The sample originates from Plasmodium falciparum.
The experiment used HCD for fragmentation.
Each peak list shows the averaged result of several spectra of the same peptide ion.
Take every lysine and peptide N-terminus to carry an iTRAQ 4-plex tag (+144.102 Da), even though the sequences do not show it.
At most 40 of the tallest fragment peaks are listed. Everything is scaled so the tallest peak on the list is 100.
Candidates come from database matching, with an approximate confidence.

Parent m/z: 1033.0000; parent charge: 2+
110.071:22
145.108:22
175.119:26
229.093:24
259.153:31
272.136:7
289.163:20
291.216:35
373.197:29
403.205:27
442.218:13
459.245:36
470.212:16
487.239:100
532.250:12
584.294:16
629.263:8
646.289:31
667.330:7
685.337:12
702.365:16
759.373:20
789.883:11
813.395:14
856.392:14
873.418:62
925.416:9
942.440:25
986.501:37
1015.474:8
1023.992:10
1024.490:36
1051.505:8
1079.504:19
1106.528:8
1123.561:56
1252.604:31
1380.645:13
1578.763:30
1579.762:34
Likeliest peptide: NNNPTQEHININENNR [confident, 99%]
Chemical formula: C80[13C]3H133N30[15N]O31 | Calculated mass: 2063.9855 Da | Share of listed intensity explained: 91% | Bond coverage: 15 of 15
Labelled peaks:
110.071:22 = Imm-H
145.108:22 = intact tag
175.119:26 = y1
229.093:24 = internal-NN
259.153:31 = b1
272.136:7 = y2-NH3
289.163:20 = y2
291.216:35 = ?
373.197:29 = b2
403.205:27 = y3
442.218:13 = ?
459.245:36 = a3
470.212:16 = b3-NH3
487.239:100 = b3
532.250:12 = y4
584.294:16 = b4
629.263:8 = y5-NH3
646.289:31 = y5
667.330:7 = b5-H2O
685.337:12 = b5
702.365:16 = ?
759.373:20 = y6
789.883:11 = y13++
813.395:14 = b6
856.392:14 = y7-NH3
873.418:62 = y7
925.416:9 = b7-NH3
942.440:25 = b7
986.501:37 = y8
1015.474:8 = ?
1023.992:10 = precursor-H2O++
1024.490:36 = precursor-NH3++
1051.505:8 = a8
1079.504:19 = b8
1106.528:8 = y9-NH3
1123.561:56 = y9
1252.604:31 = y10
1380.645:13 = ?
1578.763:30 = y13
1579.762:34 = y13 isotope